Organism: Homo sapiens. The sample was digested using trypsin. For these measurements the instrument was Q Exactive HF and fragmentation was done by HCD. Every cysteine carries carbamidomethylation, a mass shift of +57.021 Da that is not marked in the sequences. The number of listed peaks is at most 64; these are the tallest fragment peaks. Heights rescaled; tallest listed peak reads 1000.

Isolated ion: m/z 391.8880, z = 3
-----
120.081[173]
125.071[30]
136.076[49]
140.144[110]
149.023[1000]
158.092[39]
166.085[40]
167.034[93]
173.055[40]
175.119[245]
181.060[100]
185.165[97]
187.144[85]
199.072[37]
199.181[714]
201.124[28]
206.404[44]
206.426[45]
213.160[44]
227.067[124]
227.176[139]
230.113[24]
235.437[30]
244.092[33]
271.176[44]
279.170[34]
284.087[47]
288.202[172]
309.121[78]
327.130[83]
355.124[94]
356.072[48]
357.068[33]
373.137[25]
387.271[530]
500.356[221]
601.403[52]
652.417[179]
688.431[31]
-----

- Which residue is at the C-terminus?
  It is arginine (R).

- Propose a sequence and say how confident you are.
  EDGAISTIVLR (0.99)

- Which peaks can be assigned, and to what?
  158.09 = y1-NH3; 175.12 = y1; 227.07 = b2-H2O; 244.09 = internal DGA; 271.18 = y2-NH3; 284.09 = b3-H2O; 288.20 = y2; 355.12 = b4-H2O; 373.14 = b4; 387.27 = y3; 500.36 = y4; 601.40 = y5; 688.43 = y6

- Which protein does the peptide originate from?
  T-complex protein 1 subunit theta (CCT8, P50990), residues 368 to 378.

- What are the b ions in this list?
  b4.